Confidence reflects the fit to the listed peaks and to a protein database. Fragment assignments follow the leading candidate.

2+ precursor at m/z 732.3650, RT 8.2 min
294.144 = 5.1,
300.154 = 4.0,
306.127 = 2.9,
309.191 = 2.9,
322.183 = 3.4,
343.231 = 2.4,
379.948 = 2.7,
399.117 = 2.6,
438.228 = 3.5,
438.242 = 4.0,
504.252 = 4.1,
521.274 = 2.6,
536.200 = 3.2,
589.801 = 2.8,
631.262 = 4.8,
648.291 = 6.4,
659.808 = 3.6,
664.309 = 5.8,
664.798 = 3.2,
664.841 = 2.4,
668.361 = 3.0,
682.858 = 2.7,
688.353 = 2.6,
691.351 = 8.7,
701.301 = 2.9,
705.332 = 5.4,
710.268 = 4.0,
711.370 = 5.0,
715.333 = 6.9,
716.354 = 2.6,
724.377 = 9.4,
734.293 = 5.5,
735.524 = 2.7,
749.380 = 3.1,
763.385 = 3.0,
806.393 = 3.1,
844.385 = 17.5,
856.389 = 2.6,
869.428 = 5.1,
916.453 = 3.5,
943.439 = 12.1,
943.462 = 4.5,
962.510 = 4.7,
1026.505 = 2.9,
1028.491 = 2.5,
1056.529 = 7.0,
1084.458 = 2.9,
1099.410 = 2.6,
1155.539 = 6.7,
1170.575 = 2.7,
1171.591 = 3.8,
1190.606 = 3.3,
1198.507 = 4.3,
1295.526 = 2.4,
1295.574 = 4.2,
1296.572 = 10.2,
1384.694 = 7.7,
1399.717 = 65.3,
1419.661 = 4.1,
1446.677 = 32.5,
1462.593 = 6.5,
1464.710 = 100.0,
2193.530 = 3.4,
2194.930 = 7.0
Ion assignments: none
Candidate: no confident match
Observed mass: 1462.715 Da

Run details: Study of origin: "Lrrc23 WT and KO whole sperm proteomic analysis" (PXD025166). The sample under study is from Mus musculus. The sample: material: sperm; genotype: wild type; extract: urea lysate, trypsin digest. The protease used was trypsin. The mass spectrometer used for acquisition was timsTOF Pro.